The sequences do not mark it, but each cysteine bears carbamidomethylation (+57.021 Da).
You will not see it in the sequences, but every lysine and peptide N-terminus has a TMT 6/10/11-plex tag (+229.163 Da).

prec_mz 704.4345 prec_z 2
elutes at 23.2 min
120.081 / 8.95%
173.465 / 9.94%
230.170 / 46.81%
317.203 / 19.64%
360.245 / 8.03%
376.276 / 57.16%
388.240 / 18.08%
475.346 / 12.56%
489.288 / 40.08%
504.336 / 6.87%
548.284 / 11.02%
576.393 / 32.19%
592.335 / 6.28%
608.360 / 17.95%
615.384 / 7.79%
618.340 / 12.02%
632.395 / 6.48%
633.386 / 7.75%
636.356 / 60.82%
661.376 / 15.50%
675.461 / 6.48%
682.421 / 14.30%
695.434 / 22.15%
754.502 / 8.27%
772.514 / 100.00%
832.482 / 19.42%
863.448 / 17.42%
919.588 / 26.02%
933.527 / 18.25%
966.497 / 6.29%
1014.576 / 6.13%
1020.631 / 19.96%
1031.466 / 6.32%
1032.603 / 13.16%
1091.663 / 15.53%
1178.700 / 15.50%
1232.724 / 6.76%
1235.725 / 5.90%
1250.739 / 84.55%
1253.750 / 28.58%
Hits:
#1 SATFPVTVK: 99%
Error: +0.4 ppm
Bond coverage: 8 of 8
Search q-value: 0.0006
Source protein: RNA helicase (CHLRE_04g223850v5, A8IT25)
Taxon: Chlamydomonas reinhardtii
Measured neutral mass: 1406.854 Da
Order taken from the database: none
Marked peaks: 120.081 is immonium F; 230.170 is tag ion; 317.203 is b(1); 360.245 is a(2); 376.276 is y(1); 388.240 is b(2); 475.346 is y(2); 489.288 is b(3); 576.393 is y(3); 608.360 is a(4); 618.340 is b(4)-H2O; 636.356 is b(4); 675.461 is y(4); 695.434 is parent-H2O++; 754.502 is y(5)-H2O; 772.514 is y(5); 832.482 is b(6); 919.588 is y(6); 933.527 is b(7); 1014.576 is b(8)-H2O; 1020.631 is y(7); 1032.603 is b(8); 1091.663 is y(8)

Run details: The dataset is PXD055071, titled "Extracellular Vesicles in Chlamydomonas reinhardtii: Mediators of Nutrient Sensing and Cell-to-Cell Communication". Derived from Chlamydomonas reinhardtii. Sample details: material: extracellular vesicles from culture medium. Digestion of the proteins employed trypsin. MS instrument: Orbitrap Fusion | fragmentation: HCD.